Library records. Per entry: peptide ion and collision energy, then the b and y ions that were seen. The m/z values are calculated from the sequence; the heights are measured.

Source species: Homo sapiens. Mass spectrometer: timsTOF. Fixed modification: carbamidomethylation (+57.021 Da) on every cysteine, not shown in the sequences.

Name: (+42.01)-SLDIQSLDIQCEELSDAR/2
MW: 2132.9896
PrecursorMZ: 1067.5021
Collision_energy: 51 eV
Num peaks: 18
358.161 999 b3
361.183 317 y3
448.215 394 y4
471.245 760 b4
561.299 971 y5
599.304 500 b5
686.336 422 b6
690.342 387 y6
799.420 197 b7
819.384 542 y7
914.447 190 b8
979.415 246 y8
1027.531 345 b9
1107.474 774 y9
1220.558 91 y10
1335.584 633 y11
1448.669 148 y12
1535.701 338 y13

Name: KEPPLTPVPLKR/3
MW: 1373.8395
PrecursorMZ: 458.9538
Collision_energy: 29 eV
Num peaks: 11
303.214 597 y2
355.198 500 b3
416.298 369 y3
452.250 532 b4
510.832 217 y9++
513.351 999 y4
666.382 934 b6
709.472 977 y6
810.520 619 y7
862.503 597 b8
1020.656 619 y9

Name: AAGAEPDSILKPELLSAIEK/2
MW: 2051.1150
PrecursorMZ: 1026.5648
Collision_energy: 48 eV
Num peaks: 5
389.239 458 y3
400.183 999 b5
547.309 652 y5
699.294 777 b8
999.572 777 y9

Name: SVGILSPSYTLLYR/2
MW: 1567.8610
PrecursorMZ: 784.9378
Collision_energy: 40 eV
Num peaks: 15
244.129 606 b3
338.182 514 y2
357.213 407 b4
451.266 378 y3
470.297 614 b5
557.329 500 b6
564.350 350 y4
665.398 428 y5
904.477 464 b9
1005.525 478 b10
1012.546 628 y8
1099.578 999 y9
1118.609 250 b11
1212.662 657 y10
1382.768 435 y12

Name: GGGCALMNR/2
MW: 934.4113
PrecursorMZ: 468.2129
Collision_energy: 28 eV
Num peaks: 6
403.139 544 b5
420.202 532 y3
533.286 999 y4
604.324 792 y5
764.354 372 y6
821.376 266 y7

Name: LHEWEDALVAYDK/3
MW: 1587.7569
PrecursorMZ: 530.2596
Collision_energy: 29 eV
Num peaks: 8
496.240 890 y4
547.269 465 b9++
595.309 594 y5
695.315 554 b5
708.393 999 y6
779.430 228 y7
810.342 267 b6
881.379 979 b7

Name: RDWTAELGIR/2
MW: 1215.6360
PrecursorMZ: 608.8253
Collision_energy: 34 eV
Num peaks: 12
458.309 619 y4
559.262 619 b4
587.351 684 y5
630.299 630 b5
658.388 358 y6
759.342 901 b6
759.436 999 y7
872.426 98 b7
929.448 369 b8
945.515 869 y8
1042.532 945 b9
1060.542 348 y9

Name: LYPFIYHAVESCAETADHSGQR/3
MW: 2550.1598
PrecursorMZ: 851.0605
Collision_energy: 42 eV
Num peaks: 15
360.199 513 y3
447.231 724 y4
521.276 513 b4
584.290 798 y5
634.360 852 b5
699.317 477 y6
770.354 999 y7
797.423 412 b6
871.402 477 y8
877.879 935 y16++
959.411 449 y17++
1015.953 614 y18++
1071.481 174 y10
1138.013 541 y20++
1231.512 92 y11

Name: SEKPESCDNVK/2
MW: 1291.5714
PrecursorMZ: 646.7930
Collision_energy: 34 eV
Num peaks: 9
345.177 654 b3
475.251 868 y4
635.282 495 y5
658.304 458 b6
722.314 999 y6
851.356 672 y7
948.409 999 y8
1047.405 392 b9
1076.504 934 y9

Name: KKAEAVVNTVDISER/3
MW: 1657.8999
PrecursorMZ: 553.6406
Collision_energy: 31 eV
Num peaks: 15
304.162 117 y2
328.234 20 b3
391.194 213 y3
457.277 190 b4
504.278 239 y4
528.314 213 b5
619.305 999 y5
627.382 275 b6
718.373 133 y6
726.451 277 b7
819.421 272 y7
840.494 20 b8
933.464 246 y8
941.541 97 b9
1032.532 22 y9

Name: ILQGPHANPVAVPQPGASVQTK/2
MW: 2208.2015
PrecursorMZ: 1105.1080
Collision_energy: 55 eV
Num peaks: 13
475.287 878 y4
562.320 851 y5
690.378 770 y7
717.404 932 b7
787.431 486 y8
831.447 999 b8
1012.542 364 y10
1027.568 297 b10
1098.605 472 b11
1111.611 823 y11
1197.674 526 b12
1378.769 162 y14
1422.785 513 b14

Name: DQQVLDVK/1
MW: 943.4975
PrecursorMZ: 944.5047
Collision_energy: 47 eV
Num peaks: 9
244.093 515 b2
361.208 530 y3
372.151 855 b3
471.220 696 b4
573.361 477 y5
584.304 363 b5
699.331 500 b6
701.419 454 y6
798.399 999 b7